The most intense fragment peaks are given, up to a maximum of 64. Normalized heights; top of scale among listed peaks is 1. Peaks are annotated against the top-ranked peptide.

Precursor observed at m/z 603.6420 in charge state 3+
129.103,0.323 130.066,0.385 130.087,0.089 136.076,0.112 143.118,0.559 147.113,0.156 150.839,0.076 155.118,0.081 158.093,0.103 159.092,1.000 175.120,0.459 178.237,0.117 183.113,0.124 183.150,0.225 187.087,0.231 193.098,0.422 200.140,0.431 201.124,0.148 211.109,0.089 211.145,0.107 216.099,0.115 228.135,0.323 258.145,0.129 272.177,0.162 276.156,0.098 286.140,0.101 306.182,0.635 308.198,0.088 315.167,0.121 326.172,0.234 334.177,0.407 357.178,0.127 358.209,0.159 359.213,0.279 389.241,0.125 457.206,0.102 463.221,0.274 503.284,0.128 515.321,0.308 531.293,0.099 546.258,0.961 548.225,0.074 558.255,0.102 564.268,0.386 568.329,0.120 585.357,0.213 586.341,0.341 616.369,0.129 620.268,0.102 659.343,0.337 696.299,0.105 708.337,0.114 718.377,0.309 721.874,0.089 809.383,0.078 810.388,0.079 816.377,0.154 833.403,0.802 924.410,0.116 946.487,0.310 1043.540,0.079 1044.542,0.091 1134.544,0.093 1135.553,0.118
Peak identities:
* 129.10 = y1-H2O
* 130.09 = y1-NH3
* 136.08 = imm. Y
* 147.11 = y1
* 159.09 = imm. W
* 193.10 = a1
* 200.14 = internal NL-CO
* 216.10 = internal NT
* 228.14 = internal NL
* 258.15 = y2-H2O
* 276.16 = y2
* 306.18 = a2
* 334.18 = b2
* 357.18 = internal NLE
* 389.24 = y3
* 463.22 = b3
* 503.28 = y4
* 546.26 = b4-H2O
* 564.27 = b4
* 659.34 = b5-H2O
* 718.38 = y6
* 816.38 = y7-NH3
* 833.40 = y7
* 946.49 = y8
Peptide call: [Carbamidomethyl]-YLETLWLDNTNLEK
Est. probability: 75%
Runners-up: none found
Precursor neutral mass: 1807.904 Da

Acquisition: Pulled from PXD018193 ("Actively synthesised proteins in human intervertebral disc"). The material is from Homo sapiens. Recorded for this sample: material: annulus fibrosus; clinical group: adolescent idiopathic scoliosis (young, non-degenerated); treatment: ex vivo explant culture with heavy arginine and lysine in hypoxia (1% oxygen); time: 7 days; medium: arginine- and lysine-free alpha-MEM with 10% dialysed FBS, Arg6 and Lys4. Peptides were produced with trypsin as the protease. Instrument: Orbitrap Fusion Lumos; fragmentation: HCD.